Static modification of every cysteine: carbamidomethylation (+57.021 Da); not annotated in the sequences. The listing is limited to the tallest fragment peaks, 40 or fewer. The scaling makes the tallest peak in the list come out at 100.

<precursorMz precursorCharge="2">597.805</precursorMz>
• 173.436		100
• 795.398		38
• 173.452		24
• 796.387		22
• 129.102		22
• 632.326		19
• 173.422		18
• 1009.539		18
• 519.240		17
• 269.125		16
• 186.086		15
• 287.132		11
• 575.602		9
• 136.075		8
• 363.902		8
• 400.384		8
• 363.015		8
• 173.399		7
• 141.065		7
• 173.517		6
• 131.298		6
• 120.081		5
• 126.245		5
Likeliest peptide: ANTLYIDQEK [99%]
PTMs: none; Matched intensity: 41%; Observed mass: 1193.595 Da; Order taken from the database: A1-N2, D7-K10
Peak annotations: 519.24 [y4] | 632.33 [y5] | 795.40 [y6] | 1009.54 [y8] | 186.09 [b2] | 287.13 [b3] | 129.10 [y1-18] | 269.13 [b3-18] | 136.08 [immonium Y]

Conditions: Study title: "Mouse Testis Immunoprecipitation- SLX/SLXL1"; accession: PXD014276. The origin of the sample is Mus musculus. Conditions of this sample: material: testis lysate; treatment: SLX/SLXL1 antibody immunoprecipitation. Digestion protease: trypsin. The spectra were recorded with HCD fragmentation.